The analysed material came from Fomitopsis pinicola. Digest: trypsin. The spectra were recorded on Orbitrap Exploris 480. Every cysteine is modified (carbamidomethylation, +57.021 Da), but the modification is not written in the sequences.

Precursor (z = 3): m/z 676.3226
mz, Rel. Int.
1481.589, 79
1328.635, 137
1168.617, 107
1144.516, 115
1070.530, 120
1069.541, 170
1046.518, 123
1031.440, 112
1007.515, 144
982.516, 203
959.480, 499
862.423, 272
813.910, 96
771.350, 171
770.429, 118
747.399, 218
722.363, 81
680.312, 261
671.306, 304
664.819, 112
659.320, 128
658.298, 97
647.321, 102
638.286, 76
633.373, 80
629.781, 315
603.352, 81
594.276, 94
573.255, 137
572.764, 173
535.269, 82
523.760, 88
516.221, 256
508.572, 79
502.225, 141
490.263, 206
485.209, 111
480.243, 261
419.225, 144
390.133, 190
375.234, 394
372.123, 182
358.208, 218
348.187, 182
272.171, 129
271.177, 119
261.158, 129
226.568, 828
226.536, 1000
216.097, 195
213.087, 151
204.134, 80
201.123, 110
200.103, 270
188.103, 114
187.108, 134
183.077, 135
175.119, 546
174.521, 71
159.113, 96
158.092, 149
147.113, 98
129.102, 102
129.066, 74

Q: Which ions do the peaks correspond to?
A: y1 +R 175.119, y2 +P 272.171, y5 +VYV 633.373, y6 +H 770.429, y8 +PD 982.516, y9 +S 1069.541, y9^2 535.269, y10 +V 1168.617, y11 +C 1328.635, y11^2 664.819, y14^2 +GQL 813.910, b2 +AQ 200.103, y1-NH3 158.092, b2-NH3 183.077

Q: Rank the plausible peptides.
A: AQNSGQLCVSPDHVYVPR (0.90)

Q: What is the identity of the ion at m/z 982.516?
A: That peak, m/z 982.516, is y8: the last 8 residues (PDHVYVPR), charge 1+.